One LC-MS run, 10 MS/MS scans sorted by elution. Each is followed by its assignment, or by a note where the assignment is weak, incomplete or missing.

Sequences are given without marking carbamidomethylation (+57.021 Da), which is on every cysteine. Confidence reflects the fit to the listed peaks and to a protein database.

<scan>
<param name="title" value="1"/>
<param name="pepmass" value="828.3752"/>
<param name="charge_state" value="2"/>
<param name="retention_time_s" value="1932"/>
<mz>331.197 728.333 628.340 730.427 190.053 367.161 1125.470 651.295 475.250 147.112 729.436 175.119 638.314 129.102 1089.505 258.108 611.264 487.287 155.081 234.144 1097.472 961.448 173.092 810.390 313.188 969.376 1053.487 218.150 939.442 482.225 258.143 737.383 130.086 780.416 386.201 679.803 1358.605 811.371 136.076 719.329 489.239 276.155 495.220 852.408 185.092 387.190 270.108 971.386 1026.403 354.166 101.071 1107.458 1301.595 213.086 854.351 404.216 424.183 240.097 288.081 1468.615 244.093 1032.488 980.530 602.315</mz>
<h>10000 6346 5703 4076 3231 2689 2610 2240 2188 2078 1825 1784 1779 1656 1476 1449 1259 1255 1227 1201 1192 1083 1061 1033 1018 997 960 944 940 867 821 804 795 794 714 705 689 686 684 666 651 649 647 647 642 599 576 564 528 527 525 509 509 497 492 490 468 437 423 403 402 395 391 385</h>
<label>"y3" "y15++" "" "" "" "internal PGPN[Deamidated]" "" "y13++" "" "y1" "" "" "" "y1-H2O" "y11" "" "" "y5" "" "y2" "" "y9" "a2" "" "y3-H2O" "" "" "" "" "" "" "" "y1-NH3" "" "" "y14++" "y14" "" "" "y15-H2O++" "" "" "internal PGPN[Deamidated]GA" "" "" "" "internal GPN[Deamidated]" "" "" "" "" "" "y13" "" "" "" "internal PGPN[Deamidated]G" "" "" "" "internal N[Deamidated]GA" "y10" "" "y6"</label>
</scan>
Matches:
1. EAPGPN[Deamidated]GATEEDGVPSK, very high
Error: +2.2 ppm; Bonds covered: 11 of 16

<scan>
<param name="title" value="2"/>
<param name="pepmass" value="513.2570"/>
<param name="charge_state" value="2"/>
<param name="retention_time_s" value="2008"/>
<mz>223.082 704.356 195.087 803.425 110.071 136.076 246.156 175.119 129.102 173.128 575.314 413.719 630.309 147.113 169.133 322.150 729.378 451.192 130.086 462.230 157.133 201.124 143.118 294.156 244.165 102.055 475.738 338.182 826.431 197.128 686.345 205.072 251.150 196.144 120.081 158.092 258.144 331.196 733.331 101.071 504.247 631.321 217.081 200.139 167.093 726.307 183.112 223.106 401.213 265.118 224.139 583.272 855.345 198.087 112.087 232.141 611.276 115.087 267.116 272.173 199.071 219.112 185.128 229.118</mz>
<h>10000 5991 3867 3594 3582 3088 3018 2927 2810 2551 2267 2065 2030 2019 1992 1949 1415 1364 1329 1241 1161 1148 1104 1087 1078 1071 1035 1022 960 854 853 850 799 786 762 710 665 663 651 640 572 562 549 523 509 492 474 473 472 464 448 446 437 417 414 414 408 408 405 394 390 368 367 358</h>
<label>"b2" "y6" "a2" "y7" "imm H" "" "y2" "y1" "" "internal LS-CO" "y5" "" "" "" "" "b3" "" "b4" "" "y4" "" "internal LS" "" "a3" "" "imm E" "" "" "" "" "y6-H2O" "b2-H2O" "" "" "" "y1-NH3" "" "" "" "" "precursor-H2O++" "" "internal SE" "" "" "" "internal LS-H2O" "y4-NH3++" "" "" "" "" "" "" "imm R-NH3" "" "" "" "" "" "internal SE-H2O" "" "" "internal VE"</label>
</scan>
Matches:
1. [Formyl]-GHVELSEAR, high
Error: +5.5 ppm; Bonds covered: 6 of 8

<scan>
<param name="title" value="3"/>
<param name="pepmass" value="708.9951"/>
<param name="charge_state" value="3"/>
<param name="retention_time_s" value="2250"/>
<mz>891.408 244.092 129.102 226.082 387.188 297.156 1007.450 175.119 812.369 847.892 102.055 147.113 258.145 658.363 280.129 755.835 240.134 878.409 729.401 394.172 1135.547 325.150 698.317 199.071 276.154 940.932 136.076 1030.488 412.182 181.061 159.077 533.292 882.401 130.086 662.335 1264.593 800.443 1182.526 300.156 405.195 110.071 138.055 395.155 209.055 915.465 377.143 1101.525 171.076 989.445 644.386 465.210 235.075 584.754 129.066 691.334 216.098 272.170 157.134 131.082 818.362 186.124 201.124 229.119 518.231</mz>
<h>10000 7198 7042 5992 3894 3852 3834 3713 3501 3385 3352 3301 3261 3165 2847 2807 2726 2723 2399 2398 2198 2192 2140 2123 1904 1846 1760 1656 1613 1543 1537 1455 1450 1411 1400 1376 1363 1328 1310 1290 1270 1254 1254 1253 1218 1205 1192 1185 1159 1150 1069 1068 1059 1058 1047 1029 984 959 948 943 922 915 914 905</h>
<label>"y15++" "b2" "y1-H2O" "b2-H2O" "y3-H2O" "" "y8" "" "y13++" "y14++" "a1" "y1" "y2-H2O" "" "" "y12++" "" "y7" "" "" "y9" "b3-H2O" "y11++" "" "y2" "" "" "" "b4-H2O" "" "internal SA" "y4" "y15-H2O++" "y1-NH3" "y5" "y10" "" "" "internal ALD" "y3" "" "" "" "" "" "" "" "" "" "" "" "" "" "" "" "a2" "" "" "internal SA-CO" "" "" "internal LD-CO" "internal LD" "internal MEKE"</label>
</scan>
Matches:
1. ENVSALDMEKESEEKEEK at M+1, very high
Bonds covered: 15 of 17

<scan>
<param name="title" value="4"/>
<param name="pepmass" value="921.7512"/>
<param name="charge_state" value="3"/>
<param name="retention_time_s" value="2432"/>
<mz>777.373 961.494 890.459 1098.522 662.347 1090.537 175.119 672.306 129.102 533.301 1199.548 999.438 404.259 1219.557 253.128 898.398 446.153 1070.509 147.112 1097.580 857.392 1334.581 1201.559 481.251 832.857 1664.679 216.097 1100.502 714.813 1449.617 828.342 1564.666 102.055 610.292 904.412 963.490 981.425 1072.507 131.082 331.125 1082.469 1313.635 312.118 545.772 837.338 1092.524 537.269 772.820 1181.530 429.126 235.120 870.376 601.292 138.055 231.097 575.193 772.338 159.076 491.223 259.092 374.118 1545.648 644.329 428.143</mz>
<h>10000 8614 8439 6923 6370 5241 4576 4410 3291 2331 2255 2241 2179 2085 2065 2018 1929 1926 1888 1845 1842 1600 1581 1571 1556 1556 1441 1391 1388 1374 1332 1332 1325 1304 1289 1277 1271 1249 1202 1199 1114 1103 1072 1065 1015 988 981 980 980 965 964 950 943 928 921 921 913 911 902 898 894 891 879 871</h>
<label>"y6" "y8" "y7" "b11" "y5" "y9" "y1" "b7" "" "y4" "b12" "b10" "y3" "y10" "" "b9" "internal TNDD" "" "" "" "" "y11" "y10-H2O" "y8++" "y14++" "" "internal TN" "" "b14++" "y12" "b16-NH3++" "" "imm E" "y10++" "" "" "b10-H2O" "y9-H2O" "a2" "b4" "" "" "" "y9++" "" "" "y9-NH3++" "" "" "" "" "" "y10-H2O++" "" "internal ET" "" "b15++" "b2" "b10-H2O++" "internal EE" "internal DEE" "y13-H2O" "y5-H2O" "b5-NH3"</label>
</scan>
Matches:
1. ASN[Deamidated]GNARPETVTNDDEEALDEETKR at M+1, high
Bonds covered: 18 of 24

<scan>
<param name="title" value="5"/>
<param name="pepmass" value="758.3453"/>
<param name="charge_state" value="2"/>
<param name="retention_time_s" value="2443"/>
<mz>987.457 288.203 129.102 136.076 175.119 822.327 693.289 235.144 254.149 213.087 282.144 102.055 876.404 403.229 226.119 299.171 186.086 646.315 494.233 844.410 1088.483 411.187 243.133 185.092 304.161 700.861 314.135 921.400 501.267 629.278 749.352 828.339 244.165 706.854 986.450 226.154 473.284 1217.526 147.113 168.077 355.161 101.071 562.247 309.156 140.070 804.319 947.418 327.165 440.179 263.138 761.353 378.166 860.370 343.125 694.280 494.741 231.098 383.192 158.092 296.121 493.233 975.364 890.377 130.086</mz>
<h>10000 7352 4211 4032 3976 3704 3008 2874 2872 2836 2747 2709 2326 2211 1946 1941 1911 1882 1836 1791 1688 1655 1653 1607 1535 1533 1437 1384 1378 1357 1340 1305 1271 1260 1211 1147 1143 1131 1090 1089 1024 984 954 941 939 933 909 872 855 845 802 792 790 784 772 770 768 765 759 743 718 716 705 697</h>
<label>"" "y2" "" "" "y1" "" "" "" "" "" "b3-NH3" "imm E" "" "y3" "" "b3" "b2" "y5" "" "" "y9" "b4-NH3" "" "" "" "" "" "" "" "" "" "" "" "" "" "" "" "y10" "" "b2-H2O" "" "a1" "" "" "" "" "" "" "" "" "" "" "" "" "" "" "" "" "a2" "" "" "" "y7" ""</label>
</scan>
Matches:
1. QGIETPEDQN[Deamidated]DLR, high
2. QGIETPEDQ[Deamidated]NDLR, very low
Error: -5.8 ppm; Bonds covered: 8 of 12

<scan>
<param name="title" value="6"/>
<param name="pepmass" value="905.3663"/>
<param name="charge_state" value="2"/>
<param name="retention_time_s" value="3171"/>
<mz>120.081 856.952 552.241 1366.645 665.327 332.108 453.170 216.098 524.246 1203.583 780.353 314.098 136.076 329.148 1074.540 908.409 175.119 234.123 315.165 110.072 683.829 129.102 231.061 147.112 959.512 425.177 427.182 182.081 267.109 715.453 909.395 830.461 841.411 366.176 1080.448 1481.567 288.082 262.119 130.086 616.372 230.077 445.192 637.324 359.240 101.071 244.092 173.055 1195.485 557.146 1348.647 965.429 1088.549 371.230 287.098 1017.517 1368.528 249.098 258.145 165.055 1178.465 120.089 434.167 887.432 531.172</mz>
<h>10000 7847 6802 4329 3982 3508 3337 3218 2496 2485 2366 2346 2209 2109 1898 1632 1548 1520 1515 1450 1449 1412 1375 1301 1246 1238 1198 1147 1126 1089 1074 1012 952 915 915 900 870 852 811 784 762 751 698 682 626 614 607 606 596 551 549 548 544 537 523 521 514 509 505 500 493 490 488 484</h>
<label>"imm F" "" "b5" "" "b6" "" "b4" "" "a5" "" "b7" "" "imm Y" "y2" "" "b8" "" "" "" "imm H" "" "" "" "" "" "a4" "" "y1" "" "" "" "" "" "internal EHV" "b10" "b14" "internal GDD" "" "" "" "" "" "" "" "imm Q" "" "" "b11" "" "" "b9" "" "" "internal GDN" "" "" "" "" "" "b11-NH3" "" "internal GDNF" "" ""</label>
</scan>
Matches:
1. ADEHVIDQGDDGDNFY, very high
Error: +3.0 ppm; Bonds covered: 10 of 15; Termini: one end was not made by the enzyme

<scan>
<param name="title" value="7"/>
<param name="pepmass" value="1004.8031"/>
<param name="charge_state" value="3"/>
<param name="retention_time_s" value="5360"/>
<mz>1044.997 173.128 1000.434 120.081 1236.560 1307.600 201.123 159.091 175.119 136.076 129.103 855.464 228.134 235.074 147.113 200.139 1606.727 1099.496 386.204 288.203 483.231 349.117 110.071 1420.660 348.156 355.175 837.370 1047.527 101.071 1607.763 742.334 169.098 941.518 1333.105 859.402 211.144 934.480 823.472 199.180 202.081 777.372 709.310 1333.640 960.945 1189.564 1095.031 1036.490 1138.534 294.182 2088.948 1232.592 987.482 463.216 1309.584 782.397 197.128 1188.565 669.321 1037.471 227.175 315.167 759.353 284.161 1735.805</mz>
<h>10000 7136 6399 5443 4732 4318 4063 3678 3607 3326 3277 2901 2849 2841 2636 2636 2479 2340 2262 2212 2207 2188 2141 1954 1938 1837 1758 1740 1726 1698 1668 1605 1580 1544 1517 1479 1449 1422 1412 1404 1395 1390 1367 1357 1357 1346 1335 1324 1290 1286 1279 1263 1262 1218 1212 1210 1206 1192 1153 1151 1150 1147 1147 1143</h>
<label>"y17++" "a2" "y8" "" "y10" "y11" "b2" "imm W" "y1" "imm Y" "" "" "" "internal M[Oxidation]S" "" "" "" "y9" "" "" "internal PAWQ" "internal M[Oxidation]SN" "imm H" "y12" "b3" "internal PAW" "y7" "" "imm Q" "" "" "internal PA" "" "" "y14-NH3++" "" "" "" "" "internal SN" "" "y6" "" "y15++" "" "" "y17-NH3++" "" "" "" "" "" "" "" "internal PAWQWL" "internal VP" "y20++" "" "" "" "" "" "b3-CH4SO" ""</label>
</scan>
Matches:
1. TVM[Oxidation]SNSTSVPAWQWLAHVYQSQGMMR at M+1, low
2. TVM[Oxidation]SN[Deamidated]STSVPAWQWLAHVYQSQGMMR, low

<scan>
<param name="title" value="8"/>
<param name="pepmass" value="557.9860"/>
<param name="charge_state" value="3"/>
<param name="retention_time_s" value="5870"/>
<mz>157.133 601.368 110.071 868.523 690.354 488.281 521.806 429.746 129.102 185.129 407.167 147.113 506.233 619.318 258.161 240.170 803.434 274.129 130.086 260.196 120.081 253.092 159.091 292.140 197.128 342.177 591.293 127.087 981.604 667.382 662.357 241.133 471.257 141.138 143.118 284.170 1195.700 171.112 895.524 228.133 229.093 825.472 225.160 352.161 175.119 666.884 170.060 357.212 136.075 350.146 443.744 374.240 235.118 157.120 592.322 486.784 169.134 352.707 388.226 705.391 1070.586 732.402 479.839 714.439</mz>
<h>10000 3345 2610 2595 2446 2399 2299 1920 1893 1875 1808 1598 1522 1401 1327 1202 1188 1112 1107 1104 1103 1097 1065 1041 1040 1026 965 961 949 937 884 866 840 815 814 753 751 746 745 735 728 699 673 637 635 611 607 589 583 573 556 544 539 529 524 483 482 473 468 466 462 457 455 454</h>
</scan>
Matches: unidentified

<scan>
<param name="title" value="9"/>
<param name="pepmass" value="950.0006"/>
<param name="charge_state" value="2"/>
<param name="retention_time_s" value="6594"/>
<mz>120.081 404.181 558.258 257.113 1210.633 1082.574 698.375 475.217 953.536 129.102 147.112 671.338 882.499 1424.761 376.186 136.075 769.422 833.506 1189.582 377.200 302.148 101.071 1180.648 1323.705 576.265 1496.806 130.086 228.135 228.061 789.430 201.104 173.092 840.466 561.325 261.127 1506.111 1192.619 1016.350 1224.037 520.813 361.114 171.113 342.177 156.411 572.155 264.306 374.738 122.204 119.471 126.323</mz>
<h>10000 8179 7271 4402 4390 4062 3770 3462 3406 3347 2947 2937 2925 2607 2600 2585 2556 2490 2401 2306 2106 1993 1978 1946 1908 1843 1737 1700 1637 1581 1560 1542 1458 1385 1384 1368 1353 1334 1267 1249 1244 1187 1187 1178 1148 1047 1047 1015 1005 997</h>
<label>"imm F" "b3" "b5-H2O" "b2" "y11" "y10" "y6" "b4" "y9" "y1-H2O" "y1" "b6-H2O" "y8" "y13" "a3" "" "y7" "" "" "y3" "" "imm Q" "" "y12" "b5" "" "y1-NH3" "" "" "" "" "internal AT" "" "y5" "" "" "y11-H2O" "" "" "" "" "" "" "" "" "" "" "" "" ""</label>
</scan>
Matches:
1. [Formyl]-VEFATLQEALAHALTEK, high
Error: +4.3 ppm; Bonds covered: 13 of 16

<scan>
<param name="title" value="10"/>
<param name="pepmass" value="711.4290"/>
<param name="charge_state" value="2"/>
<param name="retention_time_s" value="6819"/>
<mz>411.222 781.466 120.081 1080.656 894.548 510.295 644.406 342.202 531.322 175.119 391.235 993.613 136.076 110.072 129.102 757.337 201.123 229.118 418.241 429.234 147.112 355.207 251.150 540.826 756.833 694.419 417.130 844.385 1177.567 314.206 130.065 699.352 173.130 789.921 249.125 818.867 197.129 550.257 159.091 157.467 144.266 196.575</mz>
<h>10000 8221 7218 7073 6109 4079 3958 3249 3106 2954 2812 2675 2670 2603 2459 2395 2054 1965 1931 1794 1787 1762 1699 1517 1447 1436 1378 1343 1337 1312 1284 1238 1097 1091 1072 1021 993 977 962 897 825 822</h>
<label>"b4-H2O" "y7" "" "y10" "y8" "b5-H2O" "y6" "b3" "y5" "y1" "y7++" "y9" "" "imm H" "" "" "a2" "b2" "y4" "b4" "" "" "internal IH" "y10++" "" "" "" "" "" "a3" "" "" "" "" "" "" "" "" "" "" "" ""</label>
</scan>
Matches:
1. [Formyl]-SLISVIHLITAAR, high
Error: +2.3 ppm; Bonds covered: 9 of 12

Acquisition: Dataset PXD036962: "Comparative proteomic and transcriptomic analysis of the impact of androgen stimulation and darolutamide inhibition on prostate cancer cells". Species: Homo sapiens. Cleavage enzyme: trypsin. Acquired on Q Exactive Plus with HCD.